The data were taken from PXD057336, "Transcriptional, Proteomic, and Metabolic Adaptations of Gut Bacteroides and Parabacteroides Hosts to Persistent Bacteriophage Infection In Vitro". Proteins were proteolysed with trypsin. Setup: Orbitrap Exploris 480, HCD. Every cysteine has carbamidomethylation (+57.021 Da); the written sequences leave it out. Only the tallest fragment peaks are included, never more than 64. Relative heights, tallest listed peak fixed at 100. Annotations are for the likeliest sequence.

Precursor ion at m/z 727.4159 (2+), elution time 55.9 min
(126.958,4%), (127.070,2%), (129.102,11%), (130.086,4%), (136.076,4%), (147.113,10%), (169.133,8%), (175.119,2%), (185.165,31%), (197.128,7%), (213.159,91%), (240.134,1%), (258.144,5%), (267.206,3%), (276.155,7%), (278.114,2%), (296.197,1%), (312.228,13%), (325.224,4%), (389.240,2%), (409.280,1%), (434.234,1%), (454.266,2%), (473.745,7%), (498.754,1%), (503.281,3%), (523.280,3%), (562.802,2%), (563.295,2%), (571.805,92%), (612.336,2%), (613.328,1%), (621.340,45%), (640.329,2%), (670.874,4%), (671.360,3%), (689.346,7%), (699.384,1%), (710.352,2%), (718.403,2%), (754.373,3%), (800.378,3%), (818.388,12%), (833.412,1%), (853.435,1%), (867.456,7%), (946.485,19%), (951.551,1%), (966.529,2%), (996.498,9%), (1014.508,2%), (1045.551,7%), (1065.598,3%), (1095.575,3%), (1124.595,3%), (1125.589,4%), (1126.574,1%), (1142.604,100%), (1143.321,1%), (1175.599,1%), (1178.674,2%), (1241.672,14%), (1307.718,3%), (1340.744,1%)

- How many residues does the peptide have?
  13 amino acid residues.

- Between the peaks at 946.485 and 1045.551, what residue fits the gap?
  The observed gap, 99.066, agrees with the residue mass of valine (V), 99.068.

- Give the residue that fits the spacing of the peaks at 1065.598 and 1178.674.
  The two peaks differ by 113.076; this matches leucine or isoleucine (L/I), residue mass 113.084.

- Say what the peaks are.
  * 129.102 = y1-H2O
* 130.086 = y1-NH3
* 147.113 = y1
* 169.133 = VP-CO internal
* 185.165 = a2
* 197.128 = VP internal
* 213.159 = b2
* 258.144 = y2-H2O
* 276.155 = y2
* 296.197 = VVP internal
* 312.228 = b3
* 325.224 = PVK internal
* 389.240 = y3
* 409.280 = b4
* 454.266 = PVKE internal
* 473.745 = y8²⁺
* 503.281 = y4
* 523.280 = y9²⁺
* 562.802 = y10-H2O²⁺
* 563.295 = y10-NH3²⁺
* 571.805 = y10²⁺
* 612.336 = y11-H2O²⁺
* 621.340 = y11²⁺
* 640.329 = PVKEGE internal
* 670.874 = y12²⁺
* 689.346 = y6
* 800.378 = y7-H2O
* 818.388 = y7
* 946.485 = y8
* 951.551 = b9
* 1045.551 = y9
* 1065.598 = b10
* 1124.595 = y10-H2O
* 1125.589 = y10-H2O M+1
* 1142.604 = y10
* 1178.674 = b11
* 1241.672 = y11
* 1307.718 = b12
* 1340.744 = y12

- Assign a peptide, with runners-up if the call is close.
  IVVPVKEGENIEK
Conf.: 99%

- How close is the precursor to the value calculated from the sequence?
  Since the calculated m/z is 727.4167, the error works out to -1.1 ppm.

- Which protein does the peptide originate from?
  Small ribosomal subunit protein bS21 (rpsU, E7MCA7, Bacteroides thetaiotaomicron), residues 2 to 14 (other genes whose proteins hold it: 2).